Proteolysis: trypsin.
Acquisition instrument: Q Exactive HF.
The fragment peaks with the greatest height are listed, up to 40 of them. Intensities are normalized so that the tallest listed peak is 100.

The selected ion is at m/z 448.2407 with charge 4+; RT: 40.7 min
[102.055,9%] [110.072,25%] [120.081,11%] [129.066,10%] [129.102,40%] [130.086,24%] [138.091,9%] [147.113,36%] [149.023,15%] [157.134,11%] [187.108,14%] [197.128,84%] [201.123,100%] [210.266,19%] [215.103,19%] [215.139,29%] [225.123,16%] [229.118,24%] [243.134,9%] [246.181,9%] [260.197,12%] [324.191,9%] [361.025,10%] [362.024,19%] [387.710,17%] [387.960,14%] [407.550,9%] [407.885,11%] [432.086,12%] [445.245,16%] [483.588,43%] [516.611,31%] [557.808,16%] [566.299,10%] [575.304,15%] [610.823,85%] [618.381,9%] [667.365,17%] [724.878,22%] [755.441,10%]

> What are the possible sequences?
{"ELVDIAEQHHGTSLLK": "99%"}

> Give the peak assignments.
102.06 = a1, 110.07 = Imm-H, 129.10 = y1-H2O, 130.09 = y1-NH3, 147.11 = y1, 187.11 = int(VD-CO), 201.12 = int(SL), 215.10 = int(VD), 215.14 = a2, 225.12 = b2-H2O, 229.12 = int(DI), 243.13 = b2, 260.20 = y2, 324.19 = b3-H2O, 387.71 = y14++++, 387.96 = y14++++ iso1, 407.55 = y11+++, 407.89 = y11+++ iso1, 445.25 = y12+++, 483.59 = y13+++, 516.61 = y14+++, 566.30 = y10-H2O++, 575.30 = y10++, 610.82 = y11++, 618.38 = y6, 667.37 = y12++, 724.88 = y13++, 755.44 = y7